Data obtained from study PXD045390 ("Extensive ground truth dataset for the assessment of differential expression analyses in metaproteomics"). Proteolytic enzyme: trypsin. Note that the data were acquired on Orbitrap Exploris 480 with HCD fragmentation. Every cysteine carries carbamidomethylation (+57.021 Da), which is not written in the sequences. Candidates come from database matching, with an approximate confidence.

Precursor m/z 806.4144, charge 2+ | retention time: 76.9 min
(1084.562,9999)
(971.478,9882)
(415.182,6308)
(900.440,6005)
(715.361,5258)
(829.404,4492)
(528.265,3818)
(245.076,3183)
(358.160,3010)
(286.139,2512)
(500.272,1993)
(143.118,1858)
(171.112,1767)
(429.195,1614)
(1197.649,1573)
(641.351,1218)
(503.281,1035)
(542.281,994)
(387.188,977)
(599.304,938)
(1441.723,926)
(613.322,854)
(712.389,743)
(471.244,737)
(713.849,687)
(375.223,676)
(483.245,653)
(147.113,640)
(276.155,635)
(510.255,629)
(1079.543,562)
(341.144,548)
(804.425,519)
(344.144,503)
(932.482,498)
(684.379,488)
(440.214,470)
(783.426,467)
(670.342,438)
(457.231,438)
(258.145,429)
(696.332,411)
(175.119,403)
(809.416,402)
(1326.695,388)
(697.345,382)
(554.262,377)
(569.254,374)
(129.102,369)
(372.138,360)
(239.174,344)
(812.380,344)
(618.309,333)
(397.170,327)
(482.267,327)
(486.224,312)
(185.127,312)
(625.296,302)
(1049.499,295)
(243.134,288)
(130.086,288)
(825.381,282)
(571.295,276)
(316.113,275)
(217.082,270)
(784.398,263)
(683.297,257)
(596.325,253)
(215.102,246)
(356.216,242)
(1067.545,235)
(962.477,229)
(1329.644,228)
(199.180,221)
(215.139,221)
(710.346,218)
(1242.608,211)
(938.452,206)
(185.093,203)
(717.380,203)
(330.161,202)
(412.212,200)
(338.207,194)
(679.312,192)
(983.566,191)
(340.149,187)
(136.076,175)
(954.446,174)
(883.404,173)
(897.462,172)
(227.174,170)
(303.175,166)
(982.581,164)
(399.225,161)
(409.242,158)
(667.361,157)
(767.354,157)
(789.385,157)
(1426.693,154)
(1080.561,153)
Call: AVDEIIAANPDQVEK
Estimated confidence: 0.99
Formula: C69H114N18O26 | Monoisotopic mass: 1610.8152 Da | Intensity explained: 82% | Backbone bonds with an ion: 13 of 14 | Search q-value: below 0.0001 | Measured neutral mass: 1610.814 Da | Order not fixed by the main ion series: A1-V2
Peak assignments: y10 at 1084.562 | y9 at 971.478 | b4 at 415.182 | y8 at 900.440 | y6 at 715.361 | y7 at 829.404 | b5 at 528.265 | int. DE at 245.076 | int. DEI at 358.160 | b3 at 286.139 | a5 at 500.272 | a2 at 143.118 | b2 at 171.112 | y11 at 1197.649 | b6 at 641.351 | y4 at 503.281 | a4 at 387.188 | y13 at 1441.723 | b7 at 712.389 | int. DEII at 471.244 | y3 at 375.223 | y1 at 147.113 | y2 at 276.155 | b5-H2O at 510.255 | int. PDQ at 341.144 | int. VDE at 344.144 | int. PDQV at 440.214 | b8 at 783.426 | int. VDEI at 457.231 | a3 at 258.145 | y12 at 1326.695 | y6-H2O at 697.345 | int. PDQVE at 569.254 | y1-H2O at 129.102 | y7-NH3 at 812.380 | y5 at 618.309 | b4-H2O at 397.170 | int. IA at 185.127 | int. EI at 243.134 | y1-NH3 at 130.086 | int. DE-CO at 217.082 | int. VD at 215.102 | int. EII at 356.216 | y10-NH3 at 1067.545 | int. II-CO at 199.180 | int. EI-CO at 215.139 | int. EII-H2O at 338.207 | int. DEI-H2O at 340.149 | y9-NH3 at 954.446 | b9 at 897.462 | int. II at 227.174
Probable second peptide in the scan: GEPSYFQSSVNIER, 2+, precursor 806.88. Ions: y1 at 175.119 | y7 at 804.425 | y8 at 932.482 | y9 at 1079.543 | y10 at 1242.608 | y11 at 1329.644 | y12 at 1426.693